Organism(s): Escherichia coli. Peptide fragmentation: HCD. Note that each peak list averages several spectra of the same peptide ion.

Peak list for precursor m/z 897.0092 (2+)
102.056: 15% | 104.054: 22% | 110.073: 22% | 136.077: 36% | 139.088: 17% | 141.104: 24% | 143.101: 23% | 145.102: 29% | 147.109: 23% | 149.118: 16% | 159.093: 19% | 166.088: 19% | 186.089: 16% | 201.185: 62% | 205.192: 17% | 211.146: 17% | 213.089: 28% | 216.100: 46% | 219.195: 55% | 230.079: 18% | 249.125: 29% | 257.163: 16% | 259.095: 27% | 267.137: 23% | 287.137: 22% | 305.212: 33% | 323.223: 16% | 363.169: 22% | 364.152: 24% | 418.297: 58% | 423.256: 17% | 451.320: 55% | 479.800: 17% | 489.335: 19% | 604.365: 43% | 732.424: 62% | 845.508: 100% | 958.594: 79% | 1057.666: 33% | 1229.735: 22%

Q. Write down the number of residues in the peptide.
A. It has 15 residues.

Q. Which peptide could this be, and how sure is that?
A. [iTRAQ8plex]-IADQLIVGGGIANTF
Confidence in the match: 99%

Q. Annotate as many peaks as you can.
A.
166.088: y1
186.089: internal AN
216.100: internal NT
249.125: y2-H2O
267.137: y2
287.137: internal ANT
305.212: whole tag
363.169: y3-H2O
364.152: y3-NH3
418.297: b1
489.335: b2
604.365: b3
732.424: b4
845.508: b5
958.594: b6
1057.666: b7

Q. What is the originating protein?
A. Phosphoglycerate kinase (pgk, P0A799), residues 207 to 221.

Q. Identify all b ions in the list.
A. b1, b2, b3, b4, b5, b6 and b7.

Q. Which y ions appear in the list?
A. y1 and y2.

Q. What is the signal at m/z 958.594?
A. m/z: 958.594 | Ion: b6 | Description: the first 6 residues (IADQLI), charge 1+